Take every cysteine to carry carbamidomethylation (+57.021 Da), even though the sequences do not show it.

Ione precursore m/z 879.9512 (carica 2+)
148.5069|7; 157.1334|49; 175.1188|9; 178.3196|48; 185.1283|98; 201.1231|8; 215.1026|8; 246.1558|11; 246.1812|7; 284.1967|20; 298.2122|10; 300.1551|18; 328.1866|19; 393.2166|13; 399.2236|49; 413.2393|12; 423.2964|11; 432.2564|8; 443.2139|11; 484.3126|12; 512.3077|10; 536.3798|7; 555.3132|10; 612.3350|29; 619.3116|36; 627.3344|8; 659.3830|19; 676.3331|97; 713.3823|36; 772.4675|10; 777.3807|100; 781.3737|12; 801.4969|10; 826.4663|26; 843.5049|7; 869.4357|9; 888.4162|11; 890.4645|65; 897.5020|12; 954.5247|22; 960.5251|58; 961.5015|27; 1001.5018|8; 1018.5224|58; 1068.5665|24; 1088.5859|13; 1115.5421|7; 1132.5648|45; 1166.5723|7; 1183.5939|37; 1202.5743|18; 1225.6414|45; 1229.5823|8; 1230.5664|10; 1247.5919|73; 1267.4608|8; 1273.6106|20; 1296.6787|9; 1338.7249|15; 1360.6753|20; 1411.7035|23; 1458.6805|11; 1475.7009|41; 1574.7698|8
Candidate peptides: {"ALVDLDNGALTGPEM[Oxidation]VK": 0.99}
Modified residues: oxidation on M15
Elemental formula: C75H127N19O27S
Theoretical neutral mass: 1757.8870 Da
What each peak is:
148.5069|7 none; 157.1334|49 a2; 175.1188|9 none; 178.3196|48 none; 185.1283|98 b2; 201.1231|8 none; 215.1026|8 int. VD; 246.1558|11 none; 246.1812|7 y2; 284.1967|20 b3; 298.2122|10 none; 300.1551|18 none; 328.1866|19 int. LVD; 393.2166|13 y3; 399.2236|49 b4; 413.2393|12 none; 423.2964|11 none; 432.2564|8 none; 443.2139|11 int. VDLD; 484.3126|12 a5; 512.3077|10 b5; 536.3798|7 none; 555.3132|10 y5-CH4SO; 612.3350|29 y6-CH4SO; 619.3116|36 y5; 627.3344|8 b6; 659.3830|19 none; 676.3331|97 y6; 713.3823|36 y7-CH4SO; 772.4675|10 none; 777.3807|100 y7; 781.3737|12 b8-NH3; 801.4969|10 none; 826.4663|26 y8-CH4SO; 843.5049|7 none; 869.4357|9 b9; 888.4162|11 none; 890.4645|65 y8; 897.5020|12 y9-CH4SO; 954.5247|22 y10-CH4SO; 960.5251|58 none; 961.5015|27 y9; 1001.5018|8 y10-NH3; 1018.5224|58 y10; 1068.5665|24 y11-CH4SO; 1088.5859|13 none; 1115.5421|7 y11-NH3; 1132.5648|45 y11; 1166.5723|7 none; 1183.5939|37 y12-CH4SO; 1202.5743|18 none; 1225.6414|45 none; 1229.5823|8 y12-H2O; 1230.5664|10 y12-NH3; 1247.5919|73 y12; 1267.4608|8 none; 1273.6106|20 none; 1296.6787|9 y13-CH4SO; 1338.7249|15 none; 1360.6753|20 y13; 1411.7035|23 y14-CH4SO; 1458.6805|11 y14-NH3; 1475.7009|41 y14; 1574.7698|8 y15

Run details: Experimental condition: organism: Homo sapiens; method: Orbitrap Fusion Lumos, trypsin digest, EThcD. The peptides result from digestion with trypsin. MS/MS fragmentation: HCD.